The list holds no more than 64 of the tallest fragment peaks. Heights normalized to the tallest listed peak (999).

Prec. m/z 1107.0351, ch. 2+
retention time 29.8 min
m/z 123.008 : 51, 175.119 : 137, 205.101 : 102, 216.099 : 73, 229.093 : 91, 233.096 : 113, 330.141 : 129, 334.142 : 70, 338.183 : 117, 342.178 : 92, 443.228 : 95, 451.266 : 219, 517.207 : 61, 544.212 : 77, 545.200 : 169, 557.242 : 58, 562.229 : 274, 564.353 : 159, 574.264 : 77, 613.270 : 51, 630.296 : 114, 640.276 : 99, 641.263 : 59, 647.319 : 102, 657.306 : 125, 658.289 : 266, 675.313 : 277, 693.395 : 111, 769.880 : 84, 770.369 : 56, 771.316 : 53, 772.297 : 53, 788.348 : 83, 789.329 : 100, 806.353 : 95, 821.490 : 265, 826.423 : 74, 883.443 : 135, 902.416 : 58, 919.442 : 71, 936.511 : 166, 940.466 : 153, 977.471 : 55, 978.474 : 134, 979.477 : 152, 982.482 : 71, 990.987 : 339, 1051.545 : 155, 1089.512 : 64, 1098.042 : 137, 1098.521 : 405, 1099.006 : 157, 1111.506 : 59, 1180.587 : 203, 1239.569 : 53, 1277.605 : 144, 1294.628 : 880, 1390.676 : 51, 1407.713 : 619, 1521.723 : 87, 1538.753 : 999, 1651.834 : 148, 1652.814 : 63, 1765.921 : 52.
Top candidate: TMTNNIMINEDDKEILYR, probability 99%
Precursor mass error: +2.4 ppm; Share of listed intensity explained: 82%; Bonds covered: 16 of 17; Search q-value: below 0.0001; Protein match: Response regulator receiver (Celly_2658, F0R9Y0); Protein positions: 152-169; Neutral mass: 2212.056 Da; Residues whose order the peaks leave open: T1-M2
Fragment matches: y1 +R = 175.119; y2 +Y = 338.183; y3 +L = 451.266; y4 +I = 564.353; y5 +E = 693.395; y6 +K = 821.490; y7 +D = 936.511; y8 +D = 1051.545; y9 +E = 1180.587; y10 +N = 1294.628; y11 +I = 1407.713; y12 +M = 1538.753; y12^2+ = 769.880; y13 +I = 1651.834; y13^2+ = 826.423; y14^2+ +N = 883.443; y15^2+ +N = 940.466; y16^2+ +T = 990.987; b2 +TM = 233.096; b3 +T = 334.142; b5 +NN = 562.229; b6 +I = 675.313; b7 +M = 806.353; b8 +I = 919.442; y10-NH3 = 1277.605; y11-NH3 = 1390.676; y12-NH3 = 1521.723; y16-NH3^2+ = 982.482; b5-NH3 = 545.200; b6-H2O = 657.306; b6-NH3 = 658.289; b7-H2O = 788.348; b7-NH3 = 789.329; b8-NH3 = 902.416; a2 = 205.101; a6 = 647.319; p-NH3^2+ = 1098.521; int. TN = 216.099; int. NN = 229.093; int. TNN = 330.141; int. NNI = 342.178; int. TNNI = 443.228

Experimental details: Species listed for the study: Cellulophaga lytica and Pseudosulfitobacter pseudonitzschiae. Sample conditions: material: cells from agar colonies; medium: RMAR agar (1.2% agar). Protein digestion was performed with trypsin. Instrument: Orbitrap Exploris 480, HCD.